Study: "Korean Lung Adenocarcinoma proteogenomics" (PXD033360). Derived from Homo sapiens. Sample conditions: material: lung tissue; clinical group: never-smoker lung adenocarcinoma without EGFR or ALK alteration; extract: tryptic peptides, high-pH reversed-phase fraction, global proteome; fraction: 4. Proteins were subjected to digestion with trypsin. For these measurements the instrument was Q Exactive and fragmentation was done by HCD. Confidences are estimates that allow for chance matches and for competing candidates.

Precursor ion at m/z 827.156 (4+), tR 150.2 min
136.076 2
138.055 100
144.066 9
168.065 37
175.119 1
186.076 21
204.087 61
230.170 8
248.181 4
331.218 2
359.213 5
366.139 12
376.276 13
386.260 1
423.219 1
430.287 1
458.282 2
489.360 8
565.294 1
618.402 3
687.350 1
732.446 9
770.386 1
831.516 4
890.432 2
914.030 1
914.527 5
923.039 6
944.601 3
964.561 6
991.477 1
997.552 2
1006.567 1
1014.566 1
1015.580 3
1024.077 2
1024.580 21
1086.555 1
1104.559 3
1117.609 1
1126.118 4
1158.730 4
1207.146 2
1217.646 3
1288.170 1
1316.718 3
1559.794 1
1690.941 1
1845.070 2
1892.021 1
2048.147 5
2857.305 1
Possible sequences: {"[+229.1629]-EVN[+1460.5288]DTLLVNELK[+229.1629]": "high, 90%"}
Modifications: a TMT 6/10/11-plex tag on the N-terminus, an N-glycan of composition HexNAc4Hex4 on N3 and a TMT 6/10/11-plex tag on K12; Molecular formula: C132[13C]8H235N21[15N]2O66; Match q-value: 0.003; From protein: Periostin (POSTN, Q15063); Location: 597-608; Observed mass: 3304.595 Da
Interpreted peaks: 138.055 (oxonium HexNAc fragment) | 144.066 (oxonium HexNAc fragment) | 168.065 (oxonium HexNAc-2H2O) | 186.076 (oxonium HexNAc-H2O) | 204.087 (oxonium HexNAc) | 230.170 (cleaved tag) | 331.218 (a1) | 359.213 (b1) | 366.139 (oxonium HexHexNAc) | 376.276 (y1) | 430.287 (a2) | 458.282 (b2) | 489.360 (y2) | 618.402 (y3) | 687.350 (b4) | 732.446 (y4) | 770.386 (b5-H2O) | 831.516 (y5) | 923.039 (Y0++) | 944.601 (y6) | 1014.566 (b7) | 1024.580 (Y1++) | 1126.118 (Y2++) | 1158.730 (y8) | 1207.146 (Y3++) | 1288.170 (Y4++) | 1845.070 (Y0) | 2048.147 (Y1)